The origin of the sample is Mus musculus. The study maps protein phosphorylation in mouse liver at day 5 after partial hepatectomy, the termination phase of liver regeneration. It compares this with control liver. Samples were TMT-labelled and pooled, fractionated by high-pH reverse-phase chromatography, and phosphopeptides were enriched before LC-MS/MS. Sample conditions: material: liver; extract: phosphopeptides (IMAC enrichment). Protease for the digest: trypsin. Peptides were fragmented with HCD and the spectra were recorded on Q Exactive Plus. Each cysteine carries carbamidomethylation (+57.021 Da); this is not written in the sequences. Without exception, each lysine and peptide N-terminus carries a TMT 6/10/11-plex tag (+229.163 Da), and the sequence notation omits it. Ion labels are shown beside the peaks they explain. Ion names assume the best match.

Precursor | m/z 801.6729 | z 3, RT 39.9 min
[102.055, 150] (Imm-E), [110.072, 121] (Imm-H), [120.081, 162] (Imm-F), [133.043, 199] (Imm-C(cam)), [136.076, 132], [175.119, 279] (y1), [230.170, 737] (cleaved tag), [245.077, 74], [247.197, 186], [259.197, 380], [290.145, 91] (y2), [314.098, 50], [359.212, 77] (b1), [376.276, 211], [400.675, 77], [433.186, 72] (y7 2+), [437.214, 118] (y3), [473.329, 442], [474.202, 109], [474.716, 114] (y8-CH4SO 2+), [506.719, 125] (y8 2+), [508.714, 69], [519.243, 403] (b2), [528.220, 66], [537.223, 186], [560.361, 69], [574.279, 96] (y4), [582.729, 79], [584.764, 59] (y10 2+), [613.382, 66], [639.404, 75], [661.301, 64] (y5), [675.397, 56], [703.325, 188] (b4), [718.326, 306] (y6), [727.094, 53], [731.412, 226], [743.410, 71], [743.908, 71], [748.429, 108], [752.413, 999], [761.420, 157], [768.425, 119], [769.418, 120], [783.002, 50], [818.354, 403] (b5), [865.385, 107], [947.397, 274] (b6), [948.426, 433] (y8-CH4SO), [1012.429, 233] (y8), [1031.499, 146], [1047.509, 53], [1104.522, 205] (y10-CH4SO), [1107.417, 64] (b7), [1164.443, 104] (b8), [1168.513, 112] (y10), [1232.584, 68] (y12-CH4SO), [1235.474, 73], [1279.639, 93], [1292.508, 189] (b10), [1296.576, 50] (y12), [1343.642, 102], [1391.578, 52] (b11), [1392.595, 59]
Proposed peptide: ECPSDECGAGVFM[Oxidation]GSHFDR [confident]
Modifications: oxidation on M13; Molecular formula: C96[13C]4H148N27[15N]O35S3; Error: +1.7 ppm; Share of listed intensity explained: 53%; Cleavages seen: 17 of 18; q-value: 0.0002; Source protein: Ubiquitin-ribosomal protein eS31 fusion protein (Rps27a, P62983)